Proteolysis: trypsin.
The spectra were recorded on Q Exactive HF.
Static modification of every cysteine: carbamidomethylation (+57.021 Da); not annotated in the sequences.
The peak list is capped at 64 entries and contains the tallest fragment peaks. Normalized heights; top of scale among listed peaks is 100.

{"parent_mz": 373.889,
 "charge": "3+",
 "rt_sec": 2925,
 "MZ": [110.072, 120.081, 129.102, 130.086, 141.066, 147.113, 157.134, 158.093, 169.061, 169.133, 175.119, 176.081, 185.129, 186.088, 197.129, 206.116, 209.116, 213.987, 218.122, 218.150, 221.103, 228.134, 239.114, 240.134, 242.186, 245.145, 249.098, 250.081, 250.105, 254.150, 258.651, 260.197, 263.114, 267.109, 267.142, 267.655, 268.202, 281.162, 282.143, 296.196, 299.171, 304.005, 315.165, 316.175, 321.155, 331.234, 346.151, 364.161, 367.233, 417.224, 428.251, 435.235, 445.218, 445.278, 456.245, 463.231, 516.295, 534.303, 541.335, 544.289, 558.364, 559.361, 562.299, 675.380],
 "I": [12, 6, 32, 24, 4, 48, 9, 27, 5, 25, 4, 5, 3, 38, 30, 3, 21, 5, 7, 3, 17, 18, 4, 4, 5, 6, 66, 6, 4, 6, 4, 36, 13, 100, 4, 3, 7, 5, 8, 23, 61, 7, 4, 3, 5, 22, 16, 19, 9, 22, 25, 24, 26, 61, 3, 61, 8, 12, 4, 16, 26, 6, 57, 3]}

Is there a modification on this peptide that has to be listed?
No, none to report.

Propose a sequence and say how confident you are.
EHPVVINAIK
Assignment confidence: confident
Other contenders: n/a

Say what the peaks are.
m/z 110.072: imm(H)
m/z 129.102: y1-H2O
m/z 130.086: y1-NH3
m/z 147.113: y1
m/z 157.134: internal AI-CO
m/z 158.093: internal NA-CO
m/z 169.133: internal PV-CO
m/z 185.129: internal AI
m/z 186.088: internal NA
m/z 197.129: internal PV
m/z 228.134: internal IN
m/z 239.114: a2
m/z 242.186: y2-H2O
m/z 249.098: b2-H2O
m/z 260.197: y2
m/z 267.109: b2
m/z 296.196: internal PVV
m/z 299.171: internal INA
m/z 331.234: y3
m/z 346.151: b3-H2O
m/z 364.161: b3
m/z 428.251: y4-NH3
m/z 435.235: a4
m/z 445.218: b4-H2O
m/z 445.278: y4
m/z 463.231: b4
m/z 534.303: a5
m/z 541.335: y5-NH3
m/z 544.289: b5-H2O
m/z 558.364: y5
m/z 562.299: b5
m/z 675.380: b6

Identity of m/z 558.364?
m/z 558.364 = y5; the last 5 residues (INAIK), charge 1+.